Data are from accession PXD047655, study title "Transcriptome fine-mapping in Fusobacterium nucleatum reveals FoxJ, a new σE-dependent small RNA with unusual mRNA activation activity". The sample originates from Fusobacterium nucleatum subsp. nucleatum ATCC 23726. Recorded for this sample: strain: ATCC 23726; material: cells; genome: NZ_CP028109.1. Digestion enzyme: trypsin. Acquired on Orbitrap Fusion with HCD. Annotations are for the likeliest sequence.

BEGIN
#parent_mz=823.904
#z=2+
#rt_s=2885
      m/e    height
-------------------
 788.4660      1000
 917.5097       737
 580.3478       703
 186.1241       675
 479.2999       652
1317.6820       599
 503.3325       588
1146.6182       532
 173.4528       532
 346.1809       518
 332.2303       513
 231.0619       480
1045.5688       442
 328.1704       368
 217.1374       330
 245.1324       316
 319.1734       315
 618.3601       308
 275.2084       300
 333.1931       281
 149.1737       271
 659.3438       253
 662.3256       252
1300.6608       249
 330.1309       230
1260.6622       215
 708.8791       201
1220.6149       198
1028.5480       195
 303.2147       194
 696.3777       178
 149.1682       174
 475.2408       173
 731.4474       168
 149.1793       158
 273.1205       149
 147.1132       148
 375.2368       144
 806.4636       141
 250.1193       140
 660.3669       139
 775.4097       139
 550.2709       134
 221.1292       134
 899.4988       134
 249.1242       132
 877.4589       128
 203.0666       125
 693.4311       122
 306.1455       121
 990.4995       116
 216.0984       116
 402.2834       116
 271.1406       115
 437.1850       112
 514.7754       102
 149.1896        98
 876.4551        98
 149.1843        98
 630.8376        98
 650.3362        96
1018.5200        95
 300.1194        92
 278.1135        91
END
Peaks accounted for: 788.4660 y7, 917.5097 y8, 1317.6820 y12, 503.3325 y4, 1146.6182 y10, 231.0619 b2, 1045.5688 y9, 618.3601 y5, 659.3438 y12^2, 1300.6608 y12-NH3, 330.1309 b3, 1260.6622 y11, 708.8791 y13^2, 1028.5480 y9-NH3, 303.2147 y2, 731.4474 y6, 273.1205 int GNT, 147.1132 y1, 899.4988 y8-H2O, 203.0666 a2, 216.0984 int NT, 402.2834 y3, 271.1406 int VGN, 514.7754 y9-NH3^2, 630.8376 y11^2, 650.3362 y12-H2O^2
Likeliest peptide: DDVGNTQEGLDTVRK [0.99]
Mods: none
Protein: FAD dependent oxidoreductase (glpO, D5RC44)
Taxon: Fusobacterium nucleatum
Measured neutral mass: 1645.793 Da